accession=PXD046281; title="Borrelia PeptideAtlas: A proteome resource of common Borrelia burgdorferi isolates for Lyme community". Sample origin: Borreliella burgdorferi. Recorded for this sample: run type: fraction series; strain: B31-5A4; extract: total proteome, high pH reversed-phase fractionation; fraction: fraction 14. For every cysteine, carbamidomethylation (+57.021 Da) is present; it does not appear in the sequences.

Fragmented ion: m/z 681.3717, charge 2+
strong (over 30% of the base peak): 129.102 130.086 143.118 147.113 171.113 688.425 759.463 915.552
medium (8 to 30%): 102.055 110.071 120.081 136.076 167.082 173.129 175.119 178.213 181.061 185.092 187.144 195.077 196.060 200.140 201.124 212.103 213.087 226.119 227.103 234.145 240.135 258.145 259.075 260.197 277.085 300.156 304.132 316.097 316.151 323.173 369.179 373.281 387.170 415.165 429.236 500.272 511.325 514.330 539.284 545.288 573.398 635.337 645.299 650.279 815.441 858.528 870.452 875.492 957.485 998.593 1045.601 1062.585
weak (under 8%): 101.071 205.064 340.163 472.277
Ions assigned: imm(E) 102.06; y1-H2O 129.10; y1-NH3 130.09; a2 143.12; y1 147.11; b2 171.11; int(SI-CO) 173.13; int(SI) 201.12; int(M(ox)G) 205.06; int(EM(ox)-H2O) 259.08; y2 260.20; int(EM(ox)) 277.09; b3 300.16; int(M(ox)GV) 304.13; int(N(deam)SI) 316.15; y3 373.28; int(N(deam)SIL) 429.24; b6-CH4SO 539.28; y5 573.40; y6 688.43; y7 759.46; y8 858.53; y9 915.55; y10-CH4SO 998.59; y10 1062.59
Proposed peptide: GIEM(ox)GVAN(deam)SILIK
Conf.: 99%
Other possibilities: nothing close
Modifications: oxidation on M4 and deamidation on N8 | Chemical formula: C59H104N14O20S | Calculated mass: 1360.7272 Da | Error: +1.2 ppm | Matched intensity: 59% | Neutral mass: 1360.729 Da | Order not fixed by the main ion series: G1-I2, S9-I10